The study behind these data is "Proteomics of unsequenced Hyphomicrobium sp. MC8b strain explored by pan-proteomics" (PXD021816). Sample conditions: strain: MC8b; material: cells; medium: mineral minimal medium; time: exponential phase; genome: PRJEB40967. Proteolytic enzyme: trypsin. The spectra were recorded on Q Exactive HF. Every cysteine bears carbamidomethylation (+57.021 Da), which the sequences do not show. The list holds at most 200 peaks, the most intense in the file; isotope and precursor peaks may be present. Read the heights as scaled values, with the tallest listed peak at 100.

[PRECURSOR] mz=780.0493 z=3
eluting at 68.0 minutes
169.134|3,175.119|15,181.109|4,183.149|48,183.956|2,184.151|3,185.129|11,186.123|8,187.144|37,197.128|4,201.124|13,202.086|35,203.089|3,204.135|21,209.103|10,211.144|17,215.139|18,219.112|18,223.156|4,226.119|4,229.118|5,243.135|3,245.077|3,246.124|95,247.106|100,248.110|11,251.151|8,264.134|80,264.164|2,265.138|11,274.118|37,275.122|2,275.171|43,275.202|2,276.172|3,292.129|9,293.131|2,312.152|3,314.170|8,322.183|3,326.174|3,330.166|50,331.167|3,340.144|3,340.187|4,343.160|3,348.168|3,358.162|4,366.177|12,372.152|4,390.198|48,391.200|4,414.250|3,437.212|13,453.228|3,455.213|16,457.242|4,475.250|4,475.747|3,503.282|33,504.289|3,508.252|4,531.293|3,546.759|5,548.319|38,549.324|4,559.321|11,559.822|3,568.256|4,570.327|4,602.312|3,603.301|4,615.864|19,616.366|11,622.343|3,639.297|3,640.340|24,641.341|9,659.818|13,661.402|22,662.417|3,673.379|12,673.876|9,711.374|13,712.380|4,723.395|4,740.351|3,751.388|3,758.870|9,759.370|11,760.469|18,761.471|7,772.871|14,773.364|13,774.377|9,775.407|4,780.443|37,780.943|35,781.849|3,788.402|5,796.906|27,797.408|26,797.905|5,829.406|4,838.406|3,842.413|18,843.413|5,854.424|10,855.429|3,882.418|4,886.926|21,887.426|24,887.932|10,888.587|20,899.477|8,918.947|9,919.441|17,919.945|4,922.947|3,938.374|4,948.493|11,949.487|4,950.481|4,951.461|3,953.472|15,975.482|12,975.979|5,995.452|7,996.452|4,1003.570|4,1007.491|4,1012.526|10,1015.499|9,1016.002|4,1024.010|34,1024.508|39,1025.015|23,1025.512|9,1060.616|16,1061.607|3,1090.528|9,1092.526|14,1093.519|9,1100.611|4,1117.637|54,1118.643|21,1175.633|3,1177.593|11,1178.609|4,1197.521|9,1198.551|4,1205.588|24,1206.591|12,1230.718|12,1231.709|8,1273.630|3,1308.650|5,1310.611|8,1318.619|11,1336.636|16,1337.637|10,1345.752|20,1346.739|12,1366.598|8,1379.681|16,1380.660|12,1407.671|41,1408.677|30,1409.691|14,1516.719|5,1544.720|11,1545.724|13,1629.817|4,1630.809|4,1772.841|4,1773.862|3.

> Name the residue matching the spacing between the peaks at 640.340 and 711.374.
Spacing 71.034 -> alanine (A), residue mass 71.037.

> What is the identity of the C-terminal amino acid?
Lysine (K).

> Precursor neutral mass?
By the relation M = (m/z − 1.00728) × 3, M is 2337.126 Da.

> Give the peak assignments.
y2-H2O = 186.123, y2 = 204.135, y5-H2O 2+ = 243.135, a2 = 264.134, a2 iso1 = 265.138, b2-H2O = 274.118, b2-H2O iso1 = 275.122, y3 = 275.171, y3 iso1 = 276.172, b2 = 292.129, b2 iso1 = 293.131, internal MAH = 340.144, internal PIE = 340.187, internal IED = 358.162, internal HID = 366.177, b3-NH3 = 372.152, y4 = 390.198, y4 iso1 = 391.200, internal AHID = 437.212, internal IMAH = 453.228, internal PIED = 455.213, y5 = 503.282, y5 iso1 = 504.289, y6 = 640.340, y6 iso1 = 641.341, y7 = 711.374, y7 iso1 = 712.380, b12-NH3 2+ = 740.351, internal PIEDYR = 774.377, y14-NH3 2+ = 788.402, y14 2+ = 796.906, y14 2+ iso1 = 797.408, y14 2+ iso2 = 797.905, y8 = 842.413, y8 iso1 = 843.413, y15 2+ = 854.424, y16 2+ = 918.947, y16 2+ iso1 = 919.441, y16 2+ iso2 = 919.945, y17 2+ = 975.482, y17 2+ iso1 = 975.979, y10 = 1012.526, y18-NH3 2+ = 1015.499, y18-NH3 2+ iso1 = 1016.002, y18 2+ = 1024.010, y18 2+ iso1 = 1024.508, y18 2+ iso2 = 1025.015, y18 2+ iso3 = 1025.512, y12 = 1273.630, b11-NH3 = 1366.598

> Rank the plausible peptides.
#1 QYPIEDYRNFGIMAHIDAGK	confident

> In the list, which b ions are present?
b2.